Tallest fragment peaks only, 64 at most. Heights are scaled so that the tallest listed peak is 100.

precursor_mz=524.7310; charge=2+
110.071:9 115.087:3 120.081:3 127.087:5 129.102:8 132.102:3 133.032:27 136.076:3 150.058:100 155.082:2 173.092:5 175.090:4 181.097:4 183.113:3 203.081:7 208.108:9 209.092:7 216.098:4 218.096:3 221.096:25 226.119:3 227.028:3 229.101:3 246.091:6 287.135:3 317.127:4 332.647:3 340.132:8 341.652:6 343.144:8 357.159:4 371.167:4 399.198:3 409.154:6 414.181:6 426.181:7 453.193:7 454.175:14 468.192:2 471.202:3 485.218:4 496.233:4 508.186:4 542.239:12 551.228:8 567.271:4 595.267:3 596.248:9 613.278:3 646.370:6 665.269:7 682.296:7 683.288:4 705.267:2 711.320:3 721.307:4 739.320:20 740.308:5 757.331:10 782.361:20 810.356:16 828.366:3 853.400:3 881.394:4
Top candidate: QPMNAASGAAM (99%)
PTMs: none
Elemental formula: C41H69N13O15S2
Mass error: -0.3 ppm
Share of listed intensity explained: 63%
Cleavages seen: 8 of 10
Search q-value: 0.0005
From protein: Amino acid transporter heavy chain SLC3A2 (SLC3A2, P08195)
Location: 123-133
Precursor neutral mass: 1047.447 Da
Order taken from the database: Q1-P2, S7-G8
Peak identities:
110.071 9 ?
115.087 3 ?
120.081 3 ?
127.087 5 ?
129.102 8 ?
132.102 3 ?
133.032 27 ?
136.076 3 ?
150.058 100 y1
155.082 2 ?
173.092 5 ?
175.090 4 ?
181.097 4 ?
183.113 3 ?
203.081 7 ?
208.108 9 b2-H2O
209.092 7 b2-NH3
216.098 4 ASG internal
218.096 3 MN-CO internal
221.096 25 y2
226.119 3 b2
227.028 3 ?
229.101 3 PM internal
246.091 6 MN internal
287.135 3 AASG internal
317.127 4 MNA internal
332.647 3 ?
340.132 8 b3-NH3
341.652 6 ?
343.144 8 PMN internal
357.159 4 b3
371.167 4 ?
399.198 3 ?
409.154 6 ?
414.181 6 PMNA internal
426.181 7 ?
453.193 7 b4-H2O
454.175 14 b4-NH3
468.192 2 ?
471.202 3 b4
485.218 4 PMNAA internal
496.233 4 ?
508.186 4 ?
542.239 12 b5
551.228 8 ?
567.271 4 ?
595.267 3 b6-H2O
596.248 9 b6-NH3
613.278 3 b6
646.370 6 ?
665.269 7 ?
682.296 7 b7-H2O
683.288 4 b7-NH3
705.267 2 ?
711.320 3 ?
721.307 4 ?
739.320 20 b8-H2O
740.308 5 b8-NH3
757.331 10 b8
782.361 20 ?
810.356 16 b9-H2O
828.366 3 b9
853.400 3 ?
881.394 4 b10-H2O

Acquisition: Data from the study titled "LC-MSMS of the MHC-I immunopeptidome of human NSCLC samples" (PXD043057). Sample organism: Homo sapiens. Experimental condition: material: lung tumor tissue; clinical group: non-small cell lung carcinoma; extract: MHC class I immunoprecipitation (W6/32), eluted peptides. The peptides under study were measured in the absence of a protease digestion step. Spectra were acquired on orbitrap.